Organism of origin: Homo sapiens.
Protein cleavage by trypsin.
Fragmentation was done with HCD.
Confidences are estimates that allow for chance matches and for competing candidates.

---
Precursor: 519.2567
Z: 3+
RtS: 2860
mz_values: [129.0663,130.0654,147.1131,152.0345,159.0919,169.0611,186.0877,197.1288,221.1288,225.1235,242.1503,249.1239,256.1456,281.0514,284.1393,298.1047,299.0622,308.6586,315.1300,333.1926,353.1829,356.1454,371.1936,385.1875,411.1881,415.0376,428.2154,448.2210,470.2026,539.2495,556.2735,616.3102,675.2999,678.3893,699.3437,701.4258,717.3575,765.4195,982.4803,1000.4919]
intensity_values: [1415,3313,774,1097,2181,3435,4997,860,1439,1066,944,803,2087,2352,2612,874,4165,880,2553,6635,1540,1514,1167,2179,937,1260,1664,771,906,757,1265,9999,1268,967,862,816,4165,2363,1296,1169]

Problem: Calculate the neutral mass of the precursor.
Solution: Mass (neutral) 1554.748 Da, computed as (m/z − 1.00728) × 3.

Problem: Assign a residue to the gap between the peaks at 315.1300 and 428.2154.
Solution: The gap comes to 113.0854. The residue that fits is leucine or isoleucine (L/I), residue mass 113.0841.

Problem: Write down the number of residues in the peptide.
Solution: Residue count: 13.

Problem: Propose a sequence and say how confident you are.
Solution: GQELQPWTPADWK (confidence 0.99)

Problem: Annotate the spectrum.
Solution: 147.1131 [y_1] | 159.0919 [W immonium] | 169.0611 [b_2-NH3] | 186.0877 [b_2] | 242.1503 [int(LQ)] | 256.1456 [int(PW-CO)] | 284.1393 [int(PW)] | 298.1047 [b_3-NH3] | 308.6586 [y_5++] | 315.1300 [b_3] | 333.1926 [y_2] | 353.1829 [int(QEL-H2O)] | 371.1936 [int(QEL)] | 385.1875 [int(PWT)] | 411.1881 [b_4-NH3] | 428.2154 [b_4] | 448.2210 [y_3] | 470.2026 [int(PADW)] | 539.2495 [b_5-NH3] | 556.2735 [b_5] | 616.3102 [y_5] | 699.3437 [y_6-H2O] | 717.3575 [y_6] | 982.4803 [y_8-H2O] | 1000.4919 [y_8]

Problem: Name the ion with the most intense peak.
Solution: You are looking at y_5 at m/z 616.3102, which corresponds to the last 5 residues (PADWK), charge 1+.

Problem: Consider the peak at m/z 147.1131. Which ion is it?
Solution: What appears at m/z 147.1131 is y_1, namely the last residue (K), charge 1+.

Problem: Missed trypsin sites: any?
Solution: No, none.